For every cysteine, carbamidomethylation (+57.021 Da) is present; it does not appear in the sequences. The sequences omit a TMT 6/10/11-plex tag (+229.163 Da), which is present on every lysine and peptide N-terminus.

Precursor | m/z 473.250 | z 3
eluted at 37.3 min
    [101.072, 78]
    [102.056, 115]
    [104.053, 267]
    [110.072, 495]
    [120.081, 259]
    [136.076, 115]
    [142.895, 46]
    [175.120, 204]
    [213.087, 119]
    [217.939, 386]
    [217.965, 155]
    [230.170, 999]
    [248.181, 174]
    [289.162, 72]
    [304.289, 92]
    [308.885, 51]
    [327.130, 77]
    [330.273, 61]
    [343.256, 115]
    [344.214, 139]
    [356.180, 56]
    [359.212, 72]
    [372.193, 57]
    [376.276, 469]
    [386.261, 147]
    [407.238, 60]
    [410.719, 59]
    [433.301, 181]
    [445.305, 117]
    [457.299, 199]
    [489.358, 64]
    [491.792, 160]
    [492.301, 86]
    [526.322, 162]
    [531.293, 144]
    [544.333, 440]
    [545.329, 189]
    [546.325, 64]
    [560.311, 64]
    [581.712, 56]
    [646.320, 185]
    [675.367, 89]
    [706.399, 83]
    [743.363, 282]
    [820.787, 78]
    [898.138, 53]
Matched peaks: 175.120: y1 | 289.162: y2 | 531.293: y4 | 646.320: y5 | 743.363: y6 | 372.193: y6++ | 344.214: b1 | 457.299: b2 | 544.333: b3 | 675.367: b4 | 526.322: b3-H2O | 102.056: Imm-E | 104.053: Imm-M | 230.170: intact tag
Candidates:
- NLSMPDLENR - 99%
Modified residues: only the fixed ones
Theoretical neutral mass: 1416.7234 Da
Explained intensity: 44%
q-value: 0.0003
Observed mass: 1416.728 Da

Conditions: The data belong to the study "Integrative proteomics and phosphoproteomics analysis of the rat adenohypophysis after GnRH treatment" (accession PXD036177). The analysed material came from Rattus norvegicus. The proteins underwent trypsin digestion. Fragmentation was carried out by HCD, with Q Exactive HF as the instrument.